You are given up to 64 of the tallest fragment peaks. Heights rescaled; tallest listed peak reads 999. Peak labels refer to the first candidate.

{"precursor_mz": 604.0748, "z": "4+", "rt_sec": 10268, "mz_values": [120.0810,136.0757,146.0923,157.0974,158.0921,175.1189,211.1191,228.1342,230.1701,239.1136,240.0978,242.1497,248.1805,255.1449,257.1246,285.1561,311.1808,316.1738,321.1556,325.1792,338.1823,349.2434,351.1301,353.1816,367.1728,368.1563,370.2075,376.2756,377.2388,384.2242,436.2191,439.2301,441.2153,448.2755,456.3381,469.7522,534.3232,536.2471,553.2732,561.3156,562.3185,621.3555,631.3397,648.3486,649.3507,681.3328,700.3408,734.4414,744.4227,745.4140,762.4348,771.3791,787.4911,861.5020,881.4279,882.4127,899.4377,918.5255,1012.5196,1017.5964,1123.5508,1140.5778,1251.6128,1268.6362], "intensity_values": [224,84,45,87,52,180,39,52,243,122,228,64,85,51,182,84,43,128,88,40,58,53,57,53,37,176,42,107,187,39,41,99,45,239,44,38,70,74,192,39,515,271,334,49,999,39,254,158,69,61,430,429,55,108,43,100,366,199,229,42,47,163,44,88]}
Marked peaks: 120.0810 imm. F, 136.0757 imm. Y, 157.0974 internal-VG, 158.0921 y1-NH3, 175.1189 y1, 228.1342 internal-VQ, 230.1701 intact tag, 242.1497 internal-QL, 257.1246 internal-QQ, 285.1561 internal-GVQ, 321.1556 y2-NH3, 338.1823 y2, 349.2434 a1, 370.2075 internal-QQL, 377.2388 b1, 384.2242 internal-VGVQ, 439.2301 y3, 441.2153 y7-H2O++, 448.2755 b2, 534.3232 a3, 536.2471 y4-NH3, 553.2732 y4, 562.3185 b3, 621.3555 a4, 631.3397 b4-H2O, 649.3507 b4, 700.3408 y5, 734.4414 a5, 744.4227 b5-H2O, 745.4140 b5-NH3, 762.4348 b5, 771.3791 y6, 861.5020 b6, 881.4279 y7-H2O, 882.4127 y7-NH3, 899.4377 y7, 918.5255 b7, 1012.5196 y8, 1017.5964 b8, 1123.5508 y9-NH3, 1140.5778 y9, 1251.6128 y10-NH3, 1268.6362 y10
Sequences that fit:
1) [+229.1629]-FANSLVGVQQQLQAFNTYR (prob. 99%)
Modified residues: a TMT 6/10/11-plex tag on the N-terminus
Molecular formula: C106[13C]4H170N29[15N]O31
Error: -2.1 ppm
Cleavages seen: 18 of 18
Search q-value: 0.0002
Protein: Spectrin beta chain, non-erythrocytic 1 (SPTBN1, Q01082)
Organism: Homo sapiens

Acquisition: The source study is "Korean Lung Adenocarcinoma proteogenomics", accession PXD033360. Organism(s): Homo sapiens. Proteins were digested with trypsin. Instrument: Q Exactive, HCD.